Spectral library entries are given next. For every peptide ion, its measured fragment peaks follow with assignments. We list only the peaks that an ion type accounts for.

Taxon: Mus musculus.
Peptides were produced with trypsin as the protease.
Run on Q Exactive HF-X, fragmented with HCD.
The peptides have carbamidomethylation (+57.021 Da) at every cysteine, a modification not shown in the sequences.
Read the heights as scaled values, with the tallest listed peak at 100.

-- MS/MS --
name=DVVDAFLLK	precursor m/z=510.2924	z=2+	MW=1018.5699
"m/z (Th)","int","Annotation"
"120.081","10.02","imm. F"
"129.103","7.03","y1-H2O"
"130.086","1.72","y1-NH3"
"147.113","5.22","y1"
"187.108","100.00","a2"
"199.146","1.76","internal-VV"
"199.181","11.00","internal-LL-CO"
"215.103","31.08","b2"
"227.176","4.22","internal-LL"
"260.198","7.07","y2"
"286.141","3.61","internal-VDA"
"332.199","3.72","internal-AFL"
"334.138","7.57","internal-DAF"
"373.282","5.72","y3"
"447.223","9.94","internal-DAFL"
"520.354","3.95","y4"
"591.383","8.71","y5"
"706.413","22.50","y6"
"805.480","36.52","y7"
How sure: almost certain

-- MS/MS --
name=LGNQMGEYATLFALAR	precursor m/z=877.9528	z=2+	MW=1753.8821
"m/z (Th)","int","Annotation"
"101.071","10.89","imm. Q"
"102.055","3.97","imm. E"
"120.081","30.08","imm. F"
"136.076","13.35","imm. Y"
"143.118","3.99","a2"
"171.114","7.17","b2"
"175.119","13.85","y1"
"187.072","4.55","internal-GE"
"243.109","14.16","internal-NQ"
"246.156","14.88","y2"
"285.156","16.06","b3"
"300.130","11.09","internal-GNQ"
"359.239","8.82","y3"
"396.188","9.61","b4-NH3"
"413.216","20.61","b4"
"430.278","13.53","y4"
"526.240","4.95","b5-H2O"
"527.228","9.17","b5-NH3"
"544.258","12.71","b5"
"577.347","20.95","y5"
"690.431","15.26","y6"
"713.295","3.45","b7-NH3"
"726.869","7.24","y13-H2O++"
"791.481","25.07","y7"
"862.516","42.04","y8"
"868.939","3.97","prec-H2O++"
"869.435","10.52","prec-NH3++"
"1025.580","46.24","y9"
"1154.625","17.37","y10"
"1193.627","6.80","y11-H2O"
"1211.642","100.00","y11"
"1342.684","46.26","y12"
"1470.747","5.07","y13"
How sure: almost certain

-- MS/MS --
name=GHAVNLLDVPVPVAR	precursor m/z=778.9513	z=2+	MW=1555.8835
"m/z (Th)","int","Annotation"
"110.072","46.61","imm. H"
"175.119","62.13","y1"
"195.088","80.67","b2"
"266.125","100.00","b3"
"365.193","37.90","b4"
"442.280","26.28","y4"
"592.322","42.64","b6"
"638.400","82.39","y6"
"737.466","65.33","y7"
"820.441","18.27","b8"
"852.500","46.49","y8"
"919.506","29.13","b9"
"965.586","54.74","y9"
"1078.660","21.60","y10"
"1192.707","51.79","y11"
"1291.785","31.99","y12"
"1362.787","31.59","y13"
How sure: almost certain

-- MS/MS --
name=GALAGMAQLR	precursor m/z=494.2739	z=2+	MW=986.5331
"m/z (Th)","int","Annotation"
"101.071","11.62","a2"
"104.054","15.15","imm. M"
"129.066","10.02","b2"
"158.093","6.39","y1-NH3"
"175.119","28.71","y1"
"242.150","63.23","b3"
"313.187","6.98","b4"
"487.301","15.32","y4"
"618.339","12.63","y5"
"675.361","100.00","y6"
"746.399","72.12","y7"
How sure: almost certain